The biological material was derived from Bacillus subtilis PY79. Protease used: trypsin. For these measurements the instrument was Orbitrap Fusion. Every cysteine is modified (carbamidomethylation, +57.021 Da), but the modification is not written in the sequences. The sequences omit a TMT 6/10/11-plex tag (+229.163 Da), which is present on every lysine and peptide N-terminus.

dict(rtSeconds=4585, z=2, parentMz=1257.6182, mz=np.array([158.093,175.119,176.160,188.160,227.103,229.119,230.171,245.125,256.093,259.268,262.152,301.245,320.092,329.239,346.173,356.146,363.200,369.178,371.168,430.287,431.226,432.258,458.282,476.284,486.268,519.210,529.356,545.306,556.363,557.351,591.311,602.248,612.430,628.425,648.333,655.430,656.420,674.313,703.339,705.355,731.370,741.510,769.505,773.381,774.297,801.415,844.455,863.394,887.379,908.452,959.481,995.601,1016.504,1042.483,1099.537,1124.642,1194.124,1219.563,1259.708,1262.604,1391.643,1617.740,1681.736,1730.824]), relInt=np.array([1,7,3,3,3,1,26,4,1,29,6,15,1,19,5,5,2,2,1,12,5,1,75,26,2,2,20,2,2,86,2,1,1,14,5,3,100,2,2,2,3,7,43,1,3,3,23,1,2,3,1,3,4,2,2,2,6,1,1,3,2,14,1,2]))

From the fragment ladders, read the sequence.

Converting the precursor at m/z 1257.6182 (2+) to neutral mass gives 2513.222 Da.

y-ion series, C-terminus onward, starting at 19.018 (water plus a proton):
y1 175.119: +156.101 = R
y2 262.152: +87.033 = S
y3 363.200: +101.048 = T
y4 476.284: +113.084 = L/I
y5 591.311: +115.027 = D
y6 648.333: +57.022 = G
y8 908.452: +260.119 = a gap (could be L/I + M(+15.99), or P + Y, in either order)
Subtracting the last y ion from MH+: 1605.78 = a gap, not read here

b ladder (N-terminus first), start = proton (1.007):
b1 329.239: +328.232 = V with the terminal +229.16
b2 458.282: +129.043 = E
b3 557.351: +99.069 = V
b4 656.420: +99.069 = V
b5 769.505: +113.085 = L/I
b7 995.601: +226.096 = a gap (could be E + P, in either order)
b8 1124.642: +129.041 = E

Across the two ladders, b 1124.642 to the complement of y 908.452: 482.14 = a gap, not read here

What the steps support is VEVVL<226.096>E<482.14><260.119>GDLTSR; they leave the rest open. Read L as L or I.

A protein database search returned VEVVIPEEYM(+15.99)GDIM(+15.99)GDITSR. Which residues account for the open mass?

The gap of 226.096 is PE, calculated 226.095.
The gap of 482.14 is YM(+15.99)GD, calculated 482.147.
The gap of 260.119 is IM(+15.99), calculated 260.119.
The peptide's calculated mass is 2513.223 Da.

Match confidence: near certain
Ion assignments:
* 175.119 = y_1
* 262.152 = y_2
* 363.200 = y_3
* 476.284 = y_4
* 591.311 = y_5
* 648.333 = y_6
* 908.452 = y_8
* 329.239 = b_1
* 458.282 = b_2
* 557.351 = b_3
* 656.420 = b_4
* 769.505 = b_5
* 995.601 = b_7
* 1124.642 = b_8
* 158.093 = y_1-NH3
* 245.125 = y_2-NH3
* 346.173 = y_3-NH3
* 731.370 = y_7-CH4SO
* 844.455 = y_8-CH4SO
* 959.481 = y_9-CH4SO
* 1016.504 = y_10-CH4SO
* 1681.736 = y_15-CH4SO
* 301.245 = a_1
* 430.287 = a_2
* 529.356 = a_3
* 628.425 = a_4
* 741.510 = a_5
* 227.103 = internal PE
* 229.119 = internal EV
* 320.092 = internal M(+15.99)GD
* 356.146 = internal PEE
* 519.210 = internal PEEY
* 230.171 = whole tag